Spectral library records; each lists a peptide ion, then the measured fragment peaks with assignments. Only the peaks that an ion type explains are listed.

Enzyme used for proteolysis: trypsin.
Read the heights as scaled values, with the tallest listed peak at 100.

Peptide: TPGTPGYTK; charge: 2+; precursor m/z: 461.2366
84.082	67	imm. K-NH3
129.104	40	y1-H2O
130.087	33	y1-NH3
136.074	60	imm. Y
155.078	80	internal PG
171.107	67	a2
199.103	33	b2
230.151	33	y2-H2O
238.116	69	b3-H2O
248.166	35	y2
256.122	40	internal PGT
256.134	33	b3
283.148	28	y5(2+)
318.142	100	internal PGY
410.714	27	y8(2+)
411.232	40	y3
419.189	33	internal TPGY
436.217	20	b5-H2O
468.244	47	y4
493.230	13	b6-H2O
511.236	20	b6
565.300	100	y5
656.294	20	b7-H2O
666.331	30	y6
705.357	42	y7-H2O
723.353	73	y7
820.400	33	y8
Est. probability: 0.99

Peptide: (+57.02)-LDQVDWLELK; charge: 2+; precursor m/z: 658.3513
101.071	7	imm. Q
102.055	7	imm. E
129.102	15	y1-H2O
130.086	9	y1-NH3
143.118	100	a1
147.113	12	y1
159.091	4	imm. W
171.113	2	b1
244.092	2	internal DQ
258.144	8	a2
260.196	7	y2
286.140	7	b2
371.230	2	y3-H2O
389.240	3	y3
401.180	2	internal VDW
414.198	7	b3
502.324	4	y4
544.235	4	internal DWLE
688.398	7	y5
803.430	7	y6
902.496	2	y7
Est. probability: 0.90